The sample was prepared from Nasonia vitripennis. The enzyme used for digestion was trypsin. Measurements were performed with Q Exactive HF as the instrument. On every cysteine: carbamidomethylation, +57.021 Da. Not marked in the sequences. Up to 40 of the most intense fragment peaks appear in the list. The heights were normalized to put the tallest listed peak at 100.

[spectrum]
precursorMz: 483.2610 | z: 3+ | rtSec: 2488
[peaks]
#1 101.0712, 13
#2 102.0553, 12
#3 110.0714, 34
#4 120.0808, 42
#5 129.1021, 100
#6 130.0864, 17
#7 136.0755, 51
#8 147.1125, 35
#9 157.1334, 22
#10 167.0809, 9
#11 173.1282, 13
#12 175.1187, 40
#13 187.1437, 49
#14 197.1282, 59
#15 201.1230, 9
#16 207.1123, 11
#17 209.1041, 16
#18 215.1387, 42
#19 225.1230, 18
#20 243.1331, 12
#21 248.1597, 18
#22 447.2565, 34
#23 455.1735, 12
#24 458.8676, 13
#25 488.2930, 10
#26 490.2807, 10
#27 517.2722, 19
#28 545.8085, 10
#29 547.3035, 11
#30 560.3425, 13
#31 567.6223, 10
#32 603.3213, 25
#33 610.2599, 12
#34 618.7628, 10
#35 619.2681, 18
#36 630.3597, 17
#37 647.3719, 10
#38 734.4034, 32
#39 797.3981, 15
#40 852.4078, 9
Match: ELDDLKSSLAQTK, 0.99
Molecular formula: C61H106N16O24; Bonds covered: 9 of 12; From protein: Uncharacterized protein (100118140, A0A7M7G485); Position in protein: 138-150; Observed mass: 1446.761 Da
Interpreted peaks: 101.07 Q immonium | 102.06 a1 | 129.10 y1-H2O | 130.09 y1-NH3 | 147.11 y1 | 215.14 a2 | 225.12 b2-H2O | 243.13 b2 | 248.16 y2 | 447.26 y4 | 455.17 b4-H2O | 488.29 y9²⁺ | 545.81 y10²⁺ | 560.34 y5 | 603.32 y11²⁺ | 647.37 y6 | 734.40 y7